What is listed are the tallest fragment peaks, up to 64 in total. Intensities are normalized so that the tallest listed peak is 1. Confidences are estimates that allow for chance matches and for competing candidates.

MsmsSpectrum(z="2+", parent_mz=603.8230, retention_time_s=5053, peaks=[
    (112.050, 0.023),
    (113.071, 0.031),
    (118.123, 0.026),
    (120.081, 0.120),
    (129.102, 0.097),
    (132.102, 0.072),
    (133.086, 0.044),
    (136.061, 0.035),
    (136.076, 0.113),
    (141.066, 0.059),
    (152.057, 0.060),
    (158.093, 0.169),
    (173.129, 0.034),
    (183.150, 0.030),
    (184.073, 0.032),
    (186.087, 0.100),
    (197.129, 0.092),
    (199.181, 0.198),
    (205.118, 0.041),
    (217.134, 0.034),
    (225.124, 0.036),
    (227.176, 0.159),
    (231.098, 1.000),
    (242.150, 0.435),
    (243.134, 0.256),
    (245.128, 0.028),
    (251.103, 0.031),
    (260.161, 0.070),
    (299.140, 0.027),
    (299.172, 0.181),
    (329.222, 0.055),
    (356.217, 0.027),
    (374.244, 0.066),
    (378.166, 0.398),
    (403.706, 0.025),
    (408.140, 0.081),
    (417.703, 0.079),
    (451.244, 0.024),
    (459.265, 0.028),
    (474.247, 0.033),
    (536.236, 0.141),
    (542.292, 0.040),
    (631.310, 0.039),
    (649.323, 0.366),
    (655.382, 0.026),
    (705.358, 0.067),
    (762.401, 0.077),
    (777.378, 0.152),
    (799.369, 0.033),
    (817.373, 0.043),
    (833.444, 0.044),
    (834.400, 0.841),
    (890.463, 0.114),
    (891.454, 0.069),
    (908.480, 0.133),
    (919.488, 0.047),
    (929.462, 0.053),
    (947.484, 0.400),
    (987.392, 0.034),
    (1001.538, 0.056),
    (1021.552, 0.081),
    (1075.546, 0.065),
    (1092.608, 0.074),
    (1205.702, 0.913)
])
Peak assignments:
- y1 +L, 132.102
- y2 +Q, 260.161
- y7, 908.480
- y8 +I, 1021.552
- b2 +NA, 186.087
- b3 +I, 299.172
- b5 +KD, 542.292
- b6 +Y, 705.358
- b7 +E, 834.400
- b7++, 417.703
- b8 +L, 947.484
- b8++, 474.247
- b9 +Q, 1075.546
- y2-H2O, 242.150
- y2-NH3, 243.134
- y3-NH3, 356.217
- y7-H2O, 890.463
- y7-NH3, 891.454
- b7-NH3, 817.373
- a2, 158.093
- a8, 919.488
- DYE internal, 408.140
- KDYE internal, 536.236
- immonium Y, 136.076
Sequences that fit: {"NAIKDYELQL": 0.99}
Error: +1.9 ppm
Order not fixed by the main ion series: N1-A2, K4-D5

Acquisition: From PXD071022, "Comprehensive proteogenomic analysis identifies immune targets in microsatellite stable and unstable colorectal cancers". The sample under study is from Homo sapiens. The sample: material: primary tumor tissue (rectum); clinical group: rectum adenocarcinoma; extract: HLA class I peptides (W6/32 immunoprecipitation). Was there a digestion step? No, the peptides were measured without protease treatment. The instrument was Orbitrap Ascend.